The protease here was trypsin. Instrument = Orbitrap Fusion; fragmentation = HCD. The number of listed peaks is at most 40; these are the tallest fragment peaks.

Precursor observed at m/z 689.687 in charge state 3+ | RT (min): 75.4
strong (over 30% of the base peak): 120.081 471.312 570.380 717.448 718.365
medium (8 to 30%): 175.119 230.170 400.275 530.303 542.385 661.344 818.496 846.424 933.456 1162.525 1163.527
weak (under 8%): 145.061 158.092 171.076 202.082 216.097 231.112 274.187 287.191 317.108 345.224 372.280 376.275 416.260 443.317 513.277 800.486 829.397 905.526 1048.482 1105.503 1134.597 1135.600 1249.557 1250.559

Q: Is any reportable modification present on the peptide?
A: Yes, a TMT 6/10/11-plex tag on the N-terminus.

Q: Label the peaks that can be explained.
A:
- 570.380: b4
- 471.312: b3
- 718.365: y7
- 717.448: b5
- 120.081: imm(F)
- 175.119: y1
- 933.456: y9
- 400.275: b2
- 530.303: y5
- 818.496: b6
- 542.385: a4
- 846.424: y8
- 230.170: cleaved tag
- 661.344: y6
- 1163.527: y12 iso1
- 1162.525: y12
- 345.224: y3
- 416.260: y4
- 317.108: SGGD internal
- 1250.559: y13 iso1
- 443.317: a3
- 800.486: b6-H2O
- 829.397: y8-NH3
- 372.280: a2
- 1249.557: y13
- 274.187: y2
- 1105.503: y11
- 287.191: b1
- 1048.482: y10
- 202.082: SGG internal
- 1135.600: b10 iso1
- 905.526: b7
- 1134.597: b10
- 216.097: SQ internal
- 513.277: y5-NH3
- 158.092: y1-NH3
- 145.061: SG internal

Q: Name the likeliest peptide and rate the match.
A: (tmt)-GLAVFTSGGDSQGMNAAVR
Certainty: 99%